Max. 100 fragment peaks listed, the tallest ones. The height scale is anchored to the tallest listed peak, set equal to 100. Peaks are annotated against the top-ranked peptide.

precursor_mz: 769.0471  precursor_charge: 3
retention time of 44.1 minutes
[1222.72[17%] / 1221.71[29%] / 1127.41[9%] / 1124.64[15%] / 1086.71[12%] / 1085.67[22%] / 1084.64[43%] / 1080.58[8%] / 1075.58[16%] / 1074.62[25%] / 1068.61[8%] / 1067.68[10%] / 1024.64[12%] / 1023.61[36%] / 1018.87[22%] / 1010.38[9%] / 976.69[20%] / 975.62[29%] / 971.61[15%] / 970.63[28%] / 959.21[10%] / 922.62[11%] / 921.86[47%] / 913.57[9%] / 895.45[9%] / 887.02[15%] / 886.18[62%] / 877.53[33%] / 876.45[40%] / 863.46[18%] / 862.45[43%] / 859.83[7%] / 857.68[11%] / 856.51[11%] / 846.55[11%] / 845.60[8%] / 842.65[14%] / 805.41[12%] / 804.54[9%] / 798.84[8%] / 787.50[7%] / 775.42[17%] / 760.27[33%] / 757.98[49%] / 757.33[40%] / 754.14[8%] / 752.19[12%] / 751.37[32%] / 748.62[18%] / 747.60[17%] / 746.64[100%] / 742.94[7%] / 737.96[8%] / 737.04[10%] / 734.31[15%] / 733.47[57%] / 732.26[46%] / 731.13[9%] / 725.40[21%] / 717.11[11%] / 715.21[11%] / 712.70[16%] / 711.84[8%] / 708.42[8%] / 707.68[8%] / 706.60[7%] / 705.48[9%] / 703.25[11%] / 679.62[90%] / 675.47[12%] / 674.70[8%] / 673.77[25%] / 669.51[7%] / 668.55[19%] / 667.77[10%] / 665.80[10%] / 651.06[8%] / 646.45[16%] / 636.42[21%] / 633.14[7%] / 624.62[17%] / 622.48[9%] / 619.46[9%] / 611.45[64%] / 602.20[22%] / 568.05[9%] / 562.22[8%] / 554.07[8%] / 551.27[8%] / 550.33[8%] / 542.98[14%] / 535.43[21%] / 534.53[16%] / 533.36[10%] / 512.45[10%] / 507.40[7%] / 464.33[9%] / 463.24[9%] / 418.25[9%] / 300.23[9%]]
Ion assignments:
464.33 → b4+
507.40 → a5+
512.45 → y8++
535.43 → b5+
542.98 → b10++
611.45 → y10++
622.48 → b6+
646.45 → y5+
668.55 → y11++
725.40 → y12++
775.42 → y6+
842.65 → y14++
856.51 → b8+
876.45 → y7+
886.18 → y15++
921.86 → y16++
959.21 → b17++
970.63 → b9+
971.61 → b9+ 13C
1023.61 → y8+
1024.64 → y8+ 13C
1084.64 → b10+
1085.67 → b10+ 13C
1124.64 → y9+
1221.71 → y10+
1222.72 → y10+ 13C
Best candidate: [Carbamidomethyl]-IGVHASSFNNPTFTEEQNKK
Assignment confidence: 0.50
Other contenders: IGVH[Carbamidomethyl]ASSFNNPTFTEEQNKK - 0.40
Precursor neutral mass: 2304.119 Da

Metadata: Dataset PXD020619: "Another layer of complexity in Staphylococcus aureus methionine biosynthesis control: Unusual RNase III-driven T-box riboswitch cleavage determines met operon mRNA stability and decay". Sample: Staphylococcus aureus subsp. aureus str. Newman. Conditions of this sample: strain: Newman; material: cells; medium: chemically defined medium without methionine; treatment: methionine addition after methionine deprivation; dose: 10 mM methionine; time: 60 min after methionine addition; method: Orbitrap Elite, label-free. The digestion used trypsin. Fragmentation | CID. The fragment scans are low resolution (about ±0.5 m/z).